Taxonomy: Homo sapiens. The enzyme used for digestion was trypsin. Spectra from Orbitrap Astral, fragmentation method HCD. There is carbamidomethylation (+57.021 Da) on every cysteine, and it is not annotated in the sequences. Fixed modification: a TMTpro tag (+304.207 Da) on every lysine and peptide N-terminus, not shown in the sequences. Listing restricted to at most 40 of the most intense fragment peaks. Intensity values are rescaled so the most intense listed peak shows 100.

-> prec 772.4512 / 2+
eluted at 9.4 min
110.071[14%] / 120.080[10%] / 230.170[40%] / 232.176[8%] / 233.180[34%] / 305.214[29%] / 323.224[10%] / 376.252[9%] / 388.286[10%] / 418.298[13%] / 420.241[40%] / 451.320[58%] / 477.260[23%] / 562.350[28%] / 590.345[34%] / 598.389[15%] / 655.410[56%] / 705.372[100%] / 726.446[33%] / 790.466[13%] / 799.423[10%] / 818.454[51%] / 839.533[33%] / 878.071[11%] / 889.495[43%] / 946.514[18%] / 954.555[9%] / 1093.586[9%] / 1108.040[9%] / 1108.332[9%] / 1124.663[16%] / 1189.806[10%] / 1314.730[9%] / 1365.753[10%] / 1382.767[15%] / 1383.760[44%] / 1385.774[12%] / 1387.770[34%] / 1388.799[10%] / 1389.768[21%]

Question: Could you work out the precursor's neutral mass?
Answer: Evaluating 2 × (m/z − 1.00728) gives 1542.888 Da.

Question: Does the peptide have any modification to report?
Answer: No, none.

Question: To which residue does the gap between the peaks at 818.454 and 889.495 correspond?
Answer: For a gap of 71.041, the match is alanine (A), with residue mass 71.037.

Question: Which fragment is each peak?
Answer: 120.08 = Imm-F, 305.21 = tag ion, 420.24 = b1, 451.32 = y1, 477.26 = b2, 562.35 = a3, 590.35 = b3, 598.39 = y2, 655.41 = y3, 705.37 = b4, 726.45 = y4, 790.47 = a5, 818.45 = b5, 839.53 = y5, 889.50 = b6, 946.51 = b7, 954.56 = y6, 1093.59 = b8, 1124.66 = y8

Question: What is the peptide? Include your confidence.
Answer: DGIDLAGFK (confidence 99%)

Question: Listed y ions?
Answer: y1, y2, y3, y4, y5, y6 and y8.